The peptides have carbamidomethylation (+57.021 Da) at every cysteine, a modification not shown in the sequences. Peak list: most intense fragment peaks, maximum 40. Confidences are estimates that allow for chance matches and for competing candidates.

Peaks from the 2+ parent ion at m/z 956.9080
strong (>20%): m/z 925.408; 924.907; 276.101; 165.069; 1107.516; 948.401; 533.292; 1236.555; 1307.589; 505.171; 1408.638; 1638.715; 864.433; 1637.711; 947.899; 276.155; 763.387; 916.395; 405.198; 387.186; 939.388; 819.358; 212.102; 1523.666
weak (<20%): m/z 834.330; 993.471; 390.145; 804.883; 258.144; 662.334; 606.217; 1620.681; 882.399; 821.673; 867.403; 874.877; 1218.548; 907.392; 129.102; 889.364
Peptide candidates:
  M(ox)QNDTAENETTEKEEK | 0.99
Mods: oxidation on M1; Monoisotopic mass: 1911.8004 Da; Mass error: +0.6 ppm; Cleavages seen: 13 of 15; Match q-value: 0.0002; Protein: Caldesmon (CALD1, Q05682); Position in protein: 137-152; Taxon: Homo sapiens; Measured neutral mass: 1911.801 Da
Peak labels:
ion	m/z
precursor-CH4SO++ isotope	925.408
precursor-CH4SO++	924.907
b2	276.101
y9	1107.516
precursor-NH3++	948.401
y4	533.292
y10	1236.555
y11	1307.589
b4	505.171
y12	1408.638
y14 isotope	1638.715
y7	864.433
y14	1637.711
precursor-H2O++	947.899
y2	276.155
y6	763.387
y3	405.198
y3-H2O	387.186
y14++	819.358
b2-CH4SO	212.102
y13	1523.666
y8	993.471
b3	390.145
y2-H2O	258.144
y5	662.334
b5	606.217
y14-NH3	1620.681
y15-NH3++	874.877
y10-H2O	1218.548
y1-H2O	129.102

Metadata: The sample was sourced from Homo sapiens. The digestion used trypsin. Instrument used: Orbitrap Fusion Lumos.